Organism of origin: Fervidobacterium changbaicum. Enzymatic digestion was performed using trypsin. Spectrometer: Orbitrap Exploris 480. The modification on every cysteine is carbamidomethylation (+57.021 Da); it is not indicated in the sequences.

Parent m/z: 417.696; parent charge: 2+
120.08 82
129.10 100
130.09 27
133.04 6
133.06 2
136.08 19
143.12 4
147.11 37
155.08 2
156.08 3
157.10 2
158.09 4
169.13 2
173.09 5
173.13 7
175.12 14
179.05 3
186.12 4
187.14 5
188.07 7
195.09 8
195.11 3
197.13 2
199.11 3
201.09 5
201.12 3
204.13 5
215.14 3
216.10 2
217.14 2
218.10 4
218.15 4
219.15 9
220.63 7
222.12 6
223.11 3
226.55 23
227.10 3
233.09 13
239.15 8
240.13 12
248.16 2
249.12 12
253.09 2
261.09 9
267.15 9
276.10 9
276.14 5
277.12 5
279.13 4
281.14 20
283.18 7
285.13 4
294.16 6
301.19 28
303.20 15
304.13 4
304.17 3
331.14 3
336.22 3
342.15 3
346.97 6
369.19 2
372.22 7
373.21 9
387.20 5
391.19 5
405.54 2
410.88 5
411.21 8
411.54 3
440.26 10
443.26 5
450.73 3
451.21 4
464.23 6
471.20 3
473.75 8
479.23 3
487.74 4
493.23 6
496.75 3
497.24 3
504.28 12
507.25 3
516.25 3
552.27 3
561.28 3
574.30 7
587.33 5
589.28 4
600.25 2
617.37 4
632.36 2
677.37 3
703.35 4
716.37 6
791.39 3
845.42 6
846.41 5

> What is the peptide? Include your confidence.
MEMAAPGK
How sure: 99%

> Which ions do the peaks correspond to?
- y1-H2O, 129.10
- y1, 147.11
- y3, 301.19
- y1-NH3, 130.09
- a2, 233.09
- b2, 261.09
- y6, 574.30
- y3-H2O, 283.18
- y4, 372.22
- y2, 204.13
- y5, 443.26
- y7, 703.35
- y2-H2O, 186.12